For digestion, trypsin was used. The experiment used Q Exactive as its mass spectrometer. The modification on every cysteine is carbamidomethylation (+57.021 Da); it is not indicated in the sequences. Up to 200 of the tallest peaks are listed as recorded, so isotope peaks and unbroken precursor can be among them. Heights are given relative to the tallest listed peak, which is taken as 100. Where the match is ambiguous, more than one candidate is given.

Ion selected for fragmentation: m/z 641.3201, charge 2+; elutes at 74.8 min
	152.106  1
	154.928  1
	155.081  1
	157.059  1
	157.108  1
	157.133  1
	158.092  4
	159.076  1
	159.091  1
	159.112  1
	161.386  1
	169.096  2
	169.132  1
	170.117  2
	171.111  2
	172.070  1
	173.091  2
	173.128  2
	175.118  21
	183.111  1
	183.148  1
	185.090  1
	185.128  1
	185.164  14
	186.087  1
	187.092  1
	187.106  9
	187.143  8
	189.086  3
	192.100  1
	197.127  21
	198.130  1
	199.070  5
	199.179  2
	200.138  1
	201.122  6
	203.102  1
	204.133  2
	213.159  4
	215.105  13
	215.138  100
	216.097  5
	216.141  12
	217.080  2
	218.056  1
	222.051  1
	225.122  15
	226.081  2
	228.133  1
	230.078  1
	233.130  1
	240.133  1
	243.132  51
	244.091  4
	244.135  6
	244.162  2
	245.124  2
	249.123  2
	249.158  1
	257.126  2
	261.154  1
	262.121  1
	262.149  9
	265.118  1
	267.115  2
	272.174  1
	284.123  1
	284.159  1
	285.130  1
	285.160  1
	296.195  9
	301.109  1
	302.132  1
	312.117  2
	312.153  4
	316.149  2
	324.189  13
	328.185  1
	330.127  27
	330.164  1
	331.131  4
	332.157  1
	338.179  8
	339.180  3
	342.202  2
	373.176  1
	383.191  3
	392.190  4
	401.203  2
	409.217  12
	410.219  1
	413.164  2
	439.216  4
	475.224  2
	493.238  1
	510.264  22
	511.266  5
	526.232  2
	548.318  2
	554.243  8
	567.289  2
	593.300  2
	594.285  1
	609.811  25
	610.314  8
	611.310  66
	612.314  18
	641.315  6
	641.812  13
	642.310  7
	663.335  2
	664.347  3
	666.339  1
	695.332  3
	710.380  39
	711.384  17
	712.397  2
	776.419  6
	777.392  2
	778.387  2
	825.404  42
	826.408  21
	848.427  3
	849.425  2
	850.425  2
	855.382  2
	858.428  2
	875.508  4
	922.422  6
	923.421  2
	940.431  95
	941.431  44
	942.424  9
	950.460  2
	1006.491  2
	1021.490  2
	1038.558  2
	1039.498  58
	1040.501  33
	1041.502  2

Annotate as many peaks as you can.
157.108 y1-18, 158.092 y1-17, 173.128 int VT-28, 175.118 y1, 183.111 int VT-18, 185.090 int TT-18, 185.164 int LV-28, 201.122 int VT, 203.102 int TT, 213.159 int LV, 215.138 a2, 216.141 a2 isotope, 225.122 b2-18, 243.132 b2, 244.135 b2 isotope, 245.124 y2-17, 249.123 int TF, 262.149 y2, 316.149 int DVT, 324.189 b3-18, 328.185 int LVD, 330.127 int VDD, 331.131 int VDD isotope, 342.202 b3, 392.190 y3-17, 409.217 y3, 410.219 y3 isotope, 439.216 b4-18, 493.238 y4-17, 510.264 y4, 511.266 y4 isotope, 554.243 b5-18, 593.300 y5-18, 594.285 y5-17, 611.310 y5, 612.314 y5 isotope, 641.315 precursor^2+, 710.380 y6, 711.384 y6 isotope, 825.404 y7, 826.408 y7 isotope, 922.422 y8-18, 923.421 y8-18 isotope, 940.431 y8, 941.431 y8 isotope, 1021.490 y9-18, 1039.498 y9, 1040.501 y9 isotope, 1041.502 y9 2nd isotope

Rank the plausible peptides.
ELVDDVTTFSR
Match confidence: secure